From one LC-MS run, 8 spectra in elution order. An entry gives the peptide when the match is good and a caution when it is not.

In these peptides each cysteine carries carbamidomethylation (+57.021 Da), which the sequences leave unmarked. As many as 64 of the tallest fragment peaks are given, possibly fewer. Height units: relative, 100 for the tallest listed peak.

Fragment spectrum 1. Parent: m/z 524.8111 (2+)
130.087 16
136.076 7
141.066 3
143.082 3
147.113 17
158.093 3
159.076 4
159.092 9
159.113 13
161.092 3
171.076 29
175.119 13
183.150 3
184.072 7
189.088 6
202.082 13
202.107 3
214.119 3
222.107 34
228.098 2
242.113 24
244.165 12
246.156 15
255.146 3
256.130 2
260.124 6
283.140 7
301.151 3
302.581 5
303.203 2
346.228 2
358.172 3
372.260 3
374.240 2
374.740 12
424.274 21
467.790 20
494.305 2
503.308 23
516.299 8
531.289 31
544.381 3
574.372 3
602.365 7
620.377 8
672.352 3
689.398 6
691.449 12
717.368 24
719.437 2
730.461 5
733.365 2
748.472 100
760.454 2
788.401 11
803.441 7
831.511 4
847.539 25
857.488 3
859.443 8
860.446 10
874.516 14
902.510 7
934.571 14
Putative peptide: unidentified
Observed mass: 1047.608 Da

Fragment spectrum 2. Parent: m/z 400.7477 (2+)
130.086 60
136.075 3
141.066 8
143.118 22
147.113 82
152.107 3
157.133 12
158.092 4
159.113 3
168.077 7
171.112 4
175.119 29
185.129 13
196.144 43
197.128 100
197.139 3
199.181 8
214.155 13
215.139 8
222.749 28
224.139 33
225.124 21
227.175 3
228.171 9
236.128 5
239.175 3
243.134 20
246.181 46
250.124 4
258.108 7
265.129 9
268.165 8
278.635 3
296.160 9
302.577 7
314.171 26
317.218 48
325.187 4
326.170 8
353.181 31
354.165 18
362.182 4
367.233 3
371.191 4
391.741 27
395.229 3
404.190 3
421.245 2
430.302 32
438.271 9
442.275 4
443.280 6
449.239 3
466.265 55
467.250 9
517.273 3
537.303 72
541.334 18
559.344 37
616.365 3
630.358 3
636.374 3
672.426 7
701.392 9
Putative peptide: QLELAVK (95%)
Protein: Pyruvate, phosphate dikinase (KK1_004445, A0A151STM8) | Observed mass: 799.481 Da | Order not shown by the fragments: none
Peak labels: y_1-NH3 at 130.086 | internal AV-CO at 143.118 | y_1 at 147.113 | internal LA-CO at 157.133 | internal AV at 171.112 | internal LA at 185.129 | a_2 at 214.155 | internal LE-CO at 215.139 | b_2-H2O at 224.139 | b_2-NH3 at 225.124 | y_2-H2O at 228.171 | internal LE at 243.134 | y_2 at 246.181 | internal ELA-H2O at 296.160 | internal ELA at 314.171 | y_3 at 317.218 | b_3-H2O at 353.181 | b_3-NH3 at 354.165 | b_3 at 371.191 | precursor-H2O++ at 391.741 | y_4 at 430.302 | b_4-H2O at 466.265 | b_4-NH3 at 467.250 | b_5-H2O at 537.303 | y_5-H2O at 541.334 | y_5 at 559.344 | b_6-H2O at 636.374 | y_6 at 672.426

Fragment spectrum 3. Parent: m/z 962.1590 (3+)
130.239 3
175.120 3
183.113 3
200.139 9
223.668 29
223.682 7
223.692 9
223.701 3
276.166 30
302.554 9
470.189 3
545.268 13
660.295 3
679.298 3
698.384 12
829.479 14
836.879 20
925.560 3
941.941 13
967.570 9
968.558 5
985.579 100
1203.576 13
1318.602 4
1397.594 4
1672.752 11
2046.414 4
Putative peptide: no confident match
Observed mass: 2883.455 Da

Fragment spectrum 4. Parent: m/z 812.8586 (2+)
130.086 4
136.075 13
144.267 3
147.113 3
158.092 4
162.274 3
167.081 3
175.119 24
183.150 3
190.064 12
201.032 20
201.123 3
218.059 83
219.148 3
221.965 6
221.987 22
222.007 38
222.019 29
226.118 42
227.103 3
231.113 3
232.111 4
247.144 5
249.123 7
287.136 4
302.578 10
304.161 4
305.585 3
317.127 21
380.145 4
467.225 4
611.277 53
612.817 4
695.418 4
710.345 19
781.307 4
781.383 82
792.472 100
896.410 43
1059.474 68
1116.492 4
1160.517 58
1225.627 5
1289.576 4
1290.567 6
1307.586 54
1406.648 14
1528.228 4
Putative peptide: none found
Observed mass: 1623.703 Da

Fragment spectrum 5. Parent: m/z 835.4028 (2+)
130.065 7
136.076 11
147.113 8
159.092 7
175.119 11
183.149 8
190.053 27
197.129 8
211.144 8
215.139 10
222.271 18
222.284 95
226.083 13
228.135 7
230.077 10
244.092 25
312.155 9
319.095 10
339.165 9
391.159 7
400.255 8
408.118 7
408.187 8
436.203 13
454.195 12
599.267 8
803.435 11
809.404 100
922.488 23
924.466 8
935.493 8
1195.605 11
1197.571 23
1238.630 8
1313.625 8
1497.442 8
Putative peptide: ENLDFELPLYDSSK (99%)
Protein: lycopene beta-cyclase (KK1_032074, A0A151RUY9) | Observed mass: 1668.791 Da | Order not shown by the fragments: E1-N2, D4-E6, P8-L9, D11-S13
Peak labels: immonium Y at 136.076 | y_1 at 147.113 | internal LP-CO at 183.149 | internal LP at 211.144 | b_2-H2O at 226.083 | internal NL at 228.135 | b_2 at 244.092 | b_3-H2O at 339.165 | y_4 at 436.203 | b_4-H2O at 454.195 | y_5 at 599.267 | y_7 at 809.404 | y_8 at 922.488 | y_11 at 1313.625

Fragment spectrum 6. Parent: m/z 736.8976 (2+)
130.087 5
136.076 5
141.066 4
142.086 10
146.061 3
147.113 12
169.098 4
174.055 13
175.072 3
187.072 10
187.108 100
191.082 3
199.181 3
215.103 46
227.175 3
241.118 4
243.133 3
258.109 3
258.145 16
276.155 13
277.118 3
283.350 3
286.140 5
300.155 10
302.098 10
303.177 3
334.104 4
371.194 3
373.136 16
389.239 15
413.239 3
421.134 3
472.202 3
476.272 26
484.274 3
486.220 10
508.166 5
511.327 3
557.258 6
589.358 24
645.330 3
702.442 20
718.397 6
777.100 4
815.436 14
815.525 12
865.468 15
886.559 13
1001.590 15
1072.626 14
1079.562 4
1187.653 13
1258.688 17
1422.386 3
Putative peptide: not identified
Observed mass: 1471.781 Da

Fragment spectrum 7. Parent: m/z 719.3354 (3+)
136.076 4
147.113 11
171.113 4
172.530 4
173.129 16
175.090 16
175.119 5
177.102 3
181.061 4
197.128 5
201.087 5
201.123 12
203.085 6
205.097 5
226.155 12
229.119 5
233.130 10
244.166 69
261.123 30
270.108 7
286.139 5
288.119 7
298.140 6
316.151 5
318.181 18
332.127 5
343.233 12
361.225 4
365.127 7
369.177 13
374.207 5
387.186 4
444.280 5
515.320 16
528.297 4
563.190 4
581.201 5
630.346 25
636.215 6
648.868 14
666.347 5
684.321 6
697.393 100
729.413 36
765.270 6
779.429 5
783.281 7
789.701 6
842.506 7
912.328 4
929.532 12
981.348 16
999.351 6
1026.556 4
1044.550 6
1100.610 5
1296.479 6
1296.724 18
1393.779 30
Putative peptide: no confident match
Observed mass: 2154.984 Da

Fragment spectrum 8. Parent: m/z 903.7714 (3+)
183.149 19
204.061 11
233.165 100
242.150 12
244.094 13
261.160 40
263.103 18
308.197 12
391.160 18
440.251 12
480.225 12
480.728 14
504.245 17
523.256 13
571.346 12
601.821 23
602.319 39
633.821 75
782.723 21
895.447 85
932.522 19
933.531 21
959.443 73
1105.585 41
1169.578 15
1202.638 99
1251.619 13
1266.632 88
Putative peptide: FIFDQISTGAFSEPPLPLSM[+15.9949]ACHK (60%)
Observed mass: 2708.292 Da
Peak labels: a_2 at 233.165 | internal QI at 242.150 | internal DQ at 244.094 | b_2 at 261.160 | internal FD at 263.103 | internal PPL at 308.197 | internal FDQ at 391.160 | y_8++ at 480.225 | y_8++ isotope at 480.728 | internal IFDQ at 504.245 | b_4 at 523.256 | y_11-CH4SO++ at 601.821 | y_11++ at 633.821 | y_8-CH4SO at 895.447 | y_8 at 959.443 | y_10-CH4SO at 1105.585 | y_10 at 1169.578 | y_11-CH4SO at 1202.638 | y_11 at 1266.632

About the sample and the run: organism=Cajanus cajan. Leaf proteomes of pod borer susceptible Cajanus cajan and resistant wild relative Cajanus platycarpus are compared after Helicoverpa armigera herbivory. The design likely includes control and herbivore-fed leaves at time points such as 96 h. Sample details: material: leaf. Digestion was done with trypsin. The measurements were made on Q Exactive HF.